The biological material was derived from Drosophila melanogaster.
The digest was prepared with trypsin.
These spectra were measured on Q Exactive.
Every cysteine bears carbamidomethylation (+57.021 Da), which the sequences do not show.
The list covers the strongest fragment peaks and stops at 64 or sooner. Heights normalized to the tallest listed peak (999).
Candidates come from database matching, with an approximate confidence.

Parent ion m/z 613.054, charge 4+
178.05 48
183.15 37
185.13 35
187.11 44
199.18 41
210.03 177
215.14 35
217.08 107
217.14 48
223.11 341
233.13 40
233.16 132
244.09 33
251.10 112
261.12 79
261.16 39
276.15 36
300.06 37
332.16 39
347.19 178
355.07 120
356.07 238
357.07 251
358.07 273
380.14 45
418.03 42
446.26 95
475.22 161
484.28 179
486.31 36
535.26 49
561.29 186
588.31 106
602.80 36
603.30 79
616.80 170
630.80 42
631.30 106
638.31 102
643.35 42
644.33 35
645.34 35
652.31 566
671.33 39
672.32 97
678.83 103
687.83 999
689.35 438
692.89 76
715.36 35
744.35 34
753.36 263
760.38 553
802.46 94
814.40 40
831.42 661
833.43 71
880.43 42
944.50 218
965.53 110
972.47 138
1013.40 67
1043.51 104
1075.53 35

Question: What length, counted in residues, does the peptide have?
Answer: 23 residues in total.

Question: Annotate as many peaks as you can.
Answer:
687.83 b13++
831.42 y8+
652.31 b12++
760.38 y7+
689.35 y6+
753.36 b14++
944.50 y9+
561.29 y5+
347.19 y3+
616.80 b11++
972.47 b9+
1043.51 b20-NH3++
678.83 b13-H2O++
672.32 y6-NH3+
446.26 y4+
261.12 int PY
535.26 b10++
233.13 int PY-CO
814.40 b7+
671.33 y6-H2O+
332.16 int PYA
276.15 y2+
185.13 int LA
1075.53 y10+
744.35 b14-H2O++
244.09 int QD

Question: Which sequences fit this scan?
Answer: {"VKADRDEASPYAAMLAAQDVAEK": "high, 99%"}

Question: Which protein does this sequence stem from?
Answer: Small ribosomal subunit protein uS11A (RpS14a, C0HKA0), residues 62 to 84.

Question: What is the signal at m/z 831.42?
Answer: The identity of the m/z 831.42 peak is y8+: the last 8 residues (AAQDVAEK), charge 1+.

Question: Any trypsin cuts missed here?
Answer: No cut occurred after K2 and R5, so the count is 2.